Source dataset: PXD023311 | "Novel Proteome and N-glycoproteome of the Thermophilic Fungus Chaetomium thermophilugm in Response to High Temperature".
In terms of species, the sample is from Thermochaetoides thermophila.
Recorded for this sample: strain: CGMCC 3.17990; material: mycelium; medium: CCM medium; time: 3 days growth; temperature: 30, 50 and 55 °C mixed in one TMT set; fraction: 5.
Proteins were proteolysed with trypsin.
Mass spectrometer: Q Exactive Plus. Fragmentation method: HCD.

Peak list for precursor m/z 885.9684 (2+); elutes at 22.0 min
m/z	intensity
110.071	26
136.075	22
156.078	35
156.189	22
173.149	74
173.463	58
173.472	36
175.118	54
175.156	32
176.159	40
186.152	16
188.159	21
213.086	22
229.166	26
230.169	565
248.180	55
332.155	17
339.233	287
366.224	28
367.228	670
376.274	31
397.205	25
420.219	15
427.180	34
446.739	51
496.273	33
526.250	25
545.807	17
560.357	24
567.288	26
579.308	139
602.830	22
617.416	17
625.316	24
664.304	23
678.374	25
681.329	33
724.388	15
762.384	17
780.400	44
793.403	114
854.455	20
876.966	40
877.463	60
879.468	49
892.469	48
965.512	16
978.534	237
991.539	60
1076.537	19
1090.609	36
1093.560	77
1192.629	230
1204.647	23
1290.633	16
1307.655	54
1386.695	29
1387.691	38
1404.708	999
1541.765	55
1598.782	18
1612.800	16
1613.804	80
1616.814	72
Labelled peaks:
- y1, 175.118
- y4, 420.219
- y5, 567.288
- y6, 681.329
- y7, 780.400
- y8, 879.468
- y9, 978.534
- y10, 1093.560
- y11, 1192.629
- y12, 1307.655
- y13, 1404.708
- b1, 367.228
- b3, 579.308
- b4, 678.374
- b5, 793.403
- b6, 892.469
- b7, 991.539
- b7++, 496.273
- b8, 1090.609
- b8++, 545.807
- b9, 1204.647
- b9++, 602.830
- y3-NH3, 332.155
- y6-NH3, 664.304
- y7-H2O, 762.384
- y10-NH3, 1076.537
- y12-NH3, 1290.633
- y13-H2O, 1386.695
- y13-NH3, 1387.691
- a1, 339.233
- precursor-H2O++, 876.966
- precursor-NH3++, 877.463
- internal-PD, 213.086
- internal-PDVD, 427.180
- internal-PDVDV, 526.250
- internal-PDVDVV, 625.316
- Imm-H, 110.071
- intact tag, 230.169
Peptide: [+229.1629]-HPDVDVVVNFASSR
Chance of being right: 99%
Runners-up: none
Theoretical neutral mass: 1769.9263 Da
Mass error: -2.3 ppm
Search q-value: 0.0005
Source protein: ATP citrate synthase (CTHT_0015950, G0S246)
Taxon: Chaetomium thermophilum